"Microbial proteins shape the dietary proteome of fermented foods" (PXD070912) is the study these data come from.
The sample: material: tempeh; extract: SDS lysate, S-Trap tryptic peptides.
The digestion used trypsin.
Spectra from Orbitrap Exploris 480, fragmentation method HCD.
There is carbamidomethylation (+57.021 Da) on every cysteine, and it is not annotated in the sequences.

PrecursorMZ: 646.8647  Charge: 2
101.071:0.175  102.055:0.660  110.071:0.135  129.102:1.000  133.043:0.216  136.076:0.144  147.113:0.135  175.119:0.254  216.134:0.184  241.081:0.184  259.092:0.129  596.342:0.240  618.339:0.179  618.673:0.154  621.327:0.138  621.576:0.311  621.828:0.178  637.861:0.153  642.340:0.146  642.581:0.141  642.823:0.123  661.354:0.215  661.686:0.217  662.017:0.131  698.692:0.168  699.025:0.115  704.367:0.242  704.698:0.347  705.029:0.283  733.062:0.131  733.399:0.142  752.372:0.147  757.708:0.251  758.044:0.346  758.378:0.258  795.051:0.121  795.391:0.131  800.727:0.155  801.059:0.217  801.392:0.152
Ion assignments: 147.113: y1 | 596.342: y11 2+ | 129.102: y1-H2O | 637.861: parent-H2O 2+ | 101.071: Q immonium | 136.076: Y immonium
Interpretation: TPGGKLVYQTTK (0.60)
Observed mass: 1291.715 Da